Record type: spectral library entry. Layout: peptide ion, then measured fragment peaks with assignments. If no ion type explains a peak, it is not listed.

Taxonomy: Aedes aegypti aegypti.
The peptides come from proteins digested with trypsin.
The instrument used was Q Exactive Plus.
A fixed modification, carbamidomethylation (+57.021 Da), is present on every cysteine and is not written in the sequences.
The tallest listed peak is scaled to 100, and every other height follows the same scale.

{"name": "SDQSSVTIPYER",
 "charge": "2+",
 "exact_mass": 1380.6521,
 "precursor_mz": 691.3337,
 "mzs": [101.071, 102.055, 136.076, 158.092, 175.071, 175.119, 198.087, 203.066, 216.097, 244.091, 304.161, 313.115, 331.123, 390.165, 400.149, 418.155, 467.226, 487.179, 564.277, 581.302, 586.245, 677.362, 778.408, 877.477, 964.510, 1051.540],
 "intensities": [32, 11, 25, 3, 9, 33, 7, 17, 9, 11, 8, 3, 16, 2, 6, 7, 3, 4, 100, 8, 7, 22, 71, 30, 35, 39],
 "annotation": ["immonium Q", "immonium E", "immonium Y", "y1-NH3", "a2", "y1", "int(QS-H2O)", "b2", "int(QS)", "int(DQ)", "y2", "b3-H2O", "b3", "int(PYE)", "b4-H2O", "b4", "y3", "b5-H2O", "y4", "y10-H2O²⁺", "b6-H2O", "y5", "y6", "y7", "y8", "y9"]}
Confidence in the match: 99%

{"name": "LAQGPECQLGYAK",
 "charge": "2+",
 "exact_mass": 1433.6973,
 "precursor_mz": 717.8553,
 "mzs": [101.071, 102.055, 129.102, 130.086, 136.076, 147.113, 157.133, 185.128, 186.088, 200.102, 200.139, 218.150, 227.102, 257.124, 289.096, 313.184, 370.207, 381.212, 387.131, 412.182, 438.234, 515.193, 524.250, 533.253, 551.318, 561.766, 616.789, 625.796, 662.345, 679.371, 839.408, 950.434, 968.443, 1065.502, 1122.522, 1233.557, 1250.573],
 "intensities": [94, 10, 37, 23, 40, 42, 52, 42, 16, 21, 9, 49, 19, 10, 8, 16, 9, 14, 8, 12, 58, 9, 10, 31, 32, 14, 51, 8, 9, 12, 37, 11, 16, 62, 100, 22, 5],
 "annotation": ["immonium Q", "immonium E", "y1-H2O", "y1-NH3", "immonium Y", "y1", "a2", "b2", "int(QG)", "int(AQ)", "y2-H2O", "y2", "int(PE)", "int(AQG)", "int(CQ)", "b3", "b4", "y3", "int(PEC)", "int(QGPE)", "y4", "int(PECQ)", "y9-H2O²⁺", "y9²⁺", "y5", "y10²⁺", "y11-H2O²⁺", "y11²⁺", "y6-NH3", "y6", "y7", "y8-H2O", "y8", "y9", "y10", "y11-NH3", "y11"]}
Confidence in the match: 99%

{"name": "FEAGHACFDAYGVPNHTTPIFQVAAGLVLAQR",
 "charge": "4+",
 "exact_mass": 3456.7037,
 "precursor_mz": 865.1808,
 "mzs": [101.071, 120.081, 136.075, 175.119, 228.134, 233.164, 249.123, 261.159, 276.134, 277.116, 303.177, 374.214, 487.299, 586.366, 613.273, 663.765, 699.448, 756.471, 827.508, 898.546, 937.904, 979.414, 988.421, 997.615, 1093.490, 1167.023, 1231.058, 1280.598, 1425.581],
 "intensities": [15, 100, 20, 22, 12, 16, 8, 30, 17, 14, 7, 14, 23, 25, 6, 6, 11, 62, 43, 45, 8, 8, 17, 11, 38, 19, 19, 14, 12],
 "annotation": ["immonium Q", "immonium F", "immonium Y", "y1", "int(QV)", "int(IF-CO)", "a2", "int(IF)", "int(FQ)", "b2", "y2", "y3", "y4", "y5", "b6", "b12²⁺", "y6", "y7", "y8", "y9", "b17²⁺", "b18-H2O²⁺", "b18²⁺", "y10", "b20²⁺", "b21²⁺", "b22²⁺", "b23²⁺", "b13"]}
Confidence in the match: 99%

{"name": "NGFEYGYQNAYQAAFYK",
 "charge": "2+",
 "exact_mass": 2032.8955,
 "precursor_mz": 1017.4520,
 "mzs": [102.055, 120.081, 129.102, 130.086, 136.076, 144.077, 147.113, 172.071, 177.102, 205.098, 249.122, 277.118, 291.144, 292.128, 302.113, 310.175, 319.140, 334.140, 349.152, 420.186, 430.170, 431.155, 448.182, 457.244, 528.282, 599.319, 651.237, 710.350, 727.378, 890.441, 961.475, 1075.523, 1186.560, 1203.578, 1366.642, 1406.625, 1423.661, 1586.735],
 "intensities": [7, 100, 17, 8, 46, 5, 20, 42, 6, 12, 7, 21, 9, 8, 17, 33, 80, 9, 6, 7, 8, 10, 28, 34, 33, 34, 5, 8, 19, 25, 19, 41, 17, 29, 20, 7, 57, 36],
 "annotation": ["immonium E", "immonium F", "y1-H2O", "y1-NH3", "immonium Y", "a2", "y1", "b2", "int(GF-CO)", "int(GF)", "int(FE-CO)", "int(FE)", "a3", "int(YQ)", "b3-NH3", "y2", "b3", "int(GFE)", "int(GYQ)", "a4", "b4-H2O", "b4-NH3", "b4", "y3", "y4", "y5", "b6-NH3", "y6-NH3", "y6", "y7", "y8", "y9", "y10-NH3", "y10", "y11", "y12-NH3", "y12", "y13"]}
Confidence in the match: 99%